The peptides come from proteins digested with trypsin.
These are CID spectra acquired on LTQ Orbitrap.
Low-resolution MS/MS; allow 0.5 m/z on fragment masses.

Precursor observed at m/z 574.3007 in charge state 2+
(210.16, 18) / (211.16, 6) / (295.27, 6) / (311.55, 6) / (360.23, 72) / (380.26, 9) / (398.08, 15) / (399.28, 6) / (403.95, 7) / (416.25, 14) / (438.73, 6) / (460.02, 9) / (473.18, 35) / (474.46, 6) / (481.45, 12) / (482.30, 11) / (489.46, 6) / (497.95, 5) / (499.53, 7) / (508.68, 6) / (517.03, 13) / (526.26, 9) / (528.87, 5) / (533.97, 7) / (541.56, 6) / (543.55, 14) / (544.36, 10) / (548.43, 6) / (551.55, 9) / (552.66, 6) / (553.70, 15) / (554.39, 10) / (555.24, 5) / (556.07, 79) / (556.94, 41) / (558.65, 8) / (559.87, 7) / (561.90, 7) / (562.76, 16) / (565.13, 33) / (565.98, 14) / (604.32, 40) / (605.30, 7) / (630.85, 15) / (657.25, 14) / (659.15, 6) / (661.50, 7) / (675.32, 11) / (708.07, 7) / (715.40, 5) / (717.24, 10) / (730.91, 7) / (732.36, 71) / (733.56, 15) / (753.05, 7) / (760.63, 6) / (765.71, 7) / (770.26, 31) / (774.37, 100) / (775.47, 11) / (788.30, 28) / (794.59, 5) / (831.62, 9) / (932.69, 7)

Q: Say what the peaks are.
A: 360.23 -> y3, 416.25 -> b5, 473.18 -> y4, 526.26 -> b6-H2O, 565.13 -> precursor-H2O 2+, 604.32 -> y5, 605.30 -> y5 isotope, 657.25 -> b7-H2O, 675.32 -> b7, 715.40 -> y6-NH3, 732.36 -> y6, 733.56 -> y6 isotope, 788.30 -> b8

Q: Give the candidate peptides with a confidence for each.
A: GSATVQMLGQR - near certain, 99%

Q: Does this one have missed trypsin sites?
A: It has none.